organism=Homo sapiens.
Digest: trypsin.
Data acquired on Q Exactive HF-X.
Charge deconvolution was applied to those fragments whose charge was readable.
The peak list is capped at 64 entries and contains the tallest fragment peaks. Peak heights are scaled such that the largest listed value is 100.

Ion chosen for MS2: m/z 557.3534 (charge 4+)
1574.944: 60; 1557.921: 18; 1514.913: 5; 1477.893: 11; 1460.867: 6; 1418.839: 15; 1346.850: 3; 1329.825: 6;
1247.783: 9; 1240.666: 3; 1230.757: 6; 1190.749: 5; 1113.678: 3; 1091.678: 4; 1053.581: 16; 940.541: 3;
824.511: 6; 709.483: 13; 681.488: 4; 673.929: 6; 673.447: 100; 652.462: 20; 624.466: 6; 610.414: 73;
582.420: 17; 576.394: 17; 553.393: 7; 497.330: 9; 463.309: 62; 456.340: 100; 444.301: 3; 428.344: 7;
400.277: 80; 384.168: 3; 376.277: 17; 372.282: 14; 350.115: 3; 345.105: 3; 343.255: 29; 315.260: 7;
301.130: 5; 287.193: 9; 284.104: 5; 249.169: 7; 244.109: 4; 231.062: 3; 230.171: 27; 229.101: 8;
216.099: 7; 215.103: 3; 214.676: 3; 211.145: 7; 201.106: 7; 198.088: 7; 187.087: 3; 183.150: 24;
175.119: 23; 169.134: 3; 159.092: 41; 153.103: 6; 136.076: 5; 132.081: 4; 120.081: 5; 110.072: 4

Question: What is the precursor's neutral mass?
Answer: (m/z − 1.00728) × 4 = 2225.384 Da.

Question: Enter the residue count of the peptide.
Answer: Its length is 15 residues.

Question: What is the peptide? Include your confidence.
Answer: [TMT6plex]-LIPVPMVGFK[TMT6plex]ELLRR (99%)

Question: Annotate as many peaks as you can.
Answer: imm. F 120.08 | y(1) 175.12 | whole tag 230.17 | a(1) 315.26 | b(1) 343.26 | a(2) 428.34 | y(3) 444.30 | b(2) 456.34 | b(3) 553.39 | a(4) 624.47 | b(4) 652.46 | y(9)++ 673.93 | y(8)-NH3 1230.76 | y(8) 1247.78 | y(9)-NH3 1329.83 | y(9) 1346.85 | y(10)-NH3 1460.87 | y(10) 1477.89 | y(11)-NH3 1557.92 | y(11) 1574.94

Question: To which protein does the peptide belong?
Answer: Nucleoporin p54 (NUP54, Q7Z3B4), residues 322 to 336.